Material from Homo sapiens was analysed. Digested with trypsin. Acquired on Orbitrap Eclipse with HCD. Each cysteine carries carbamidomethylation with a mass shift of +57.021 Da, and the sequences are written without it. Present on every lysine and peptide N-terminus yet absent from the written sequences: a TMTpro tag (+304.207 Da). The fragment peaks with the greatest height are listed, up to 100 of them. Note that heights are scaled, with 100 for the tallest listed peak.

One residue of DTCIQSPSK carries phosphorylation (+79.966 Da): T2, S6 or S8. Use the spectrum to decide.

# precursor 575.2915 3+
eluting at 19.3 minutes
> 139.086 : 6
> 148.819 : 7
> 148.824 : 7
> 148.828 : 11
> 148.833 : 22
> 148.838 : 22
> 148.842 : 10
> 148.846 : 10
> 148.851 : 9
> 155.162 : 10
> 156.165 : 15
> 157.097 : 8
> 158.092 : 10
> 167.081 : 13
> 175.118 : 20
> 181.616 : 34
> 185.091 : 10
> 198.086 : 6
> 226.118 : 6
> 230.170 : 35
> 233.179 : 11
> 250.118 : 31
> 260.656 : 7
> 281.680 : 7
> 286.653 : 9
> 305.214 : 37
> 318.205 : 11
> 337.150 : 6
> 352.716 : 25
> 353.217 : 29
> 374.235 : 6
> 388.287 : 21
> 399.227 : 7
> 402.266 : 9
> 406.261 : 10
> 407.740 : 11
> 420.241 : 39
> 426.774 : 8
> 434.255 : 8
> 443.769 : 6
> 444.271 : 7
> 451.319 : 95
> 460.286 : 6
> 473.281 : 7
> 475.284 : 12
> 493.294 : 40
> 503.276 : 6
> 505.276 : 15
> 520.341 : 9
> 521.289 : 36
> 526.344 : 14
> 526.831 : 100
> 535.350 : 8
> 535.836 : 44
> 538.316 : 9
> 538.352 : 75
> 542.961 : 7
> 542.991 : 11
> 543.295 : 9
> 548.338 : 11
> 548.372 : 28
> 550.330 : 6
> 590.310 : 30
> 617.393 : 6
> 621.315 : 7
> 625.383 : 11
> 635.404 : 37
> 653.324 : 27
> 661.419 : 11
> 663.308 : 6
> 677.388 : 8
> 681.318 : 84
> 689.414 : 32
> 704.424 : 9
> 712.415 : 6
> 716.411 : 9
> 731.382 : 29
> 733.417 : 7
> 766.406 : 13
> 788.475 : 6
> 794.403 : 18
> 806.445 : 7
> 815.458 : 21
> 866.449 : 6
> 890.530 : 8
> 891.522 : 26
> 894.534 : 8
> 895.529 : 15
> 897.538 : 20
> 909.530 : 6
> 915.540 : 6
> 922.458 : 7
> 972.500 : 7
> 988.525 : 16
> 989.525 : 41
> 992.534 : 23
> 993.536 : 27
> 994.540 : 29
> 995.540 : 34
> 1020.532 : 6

Putting the modification on S6 matches y3^2 at 318.205, y2 at 538.352 and y3 at 635.404; putting it on S8 does not. A fit to b2 at 521.289, b3 at 681.318 and b4 at 794.403 is obtained with S6 and not with T2. The modification is assigned to S6: DTCIQS[+79.9663]PSK.

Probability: 0.99
Assigned peaks:
y1 451.319
b3 681.318
y2 538.352
a2 493.294
b1 420.241
y3 635.404
intact tag 305.214
b2 521.289
a3 653.324
y4-H3PO4^2 352.716
b4 794.403
a4 766.406
y3^2 318.205
y2-H2O 520.341
y4-H3PO4 704.424
b5 922.458
b3-H2O 663.308
b2-H2O 503.276
y3-H2O 617.393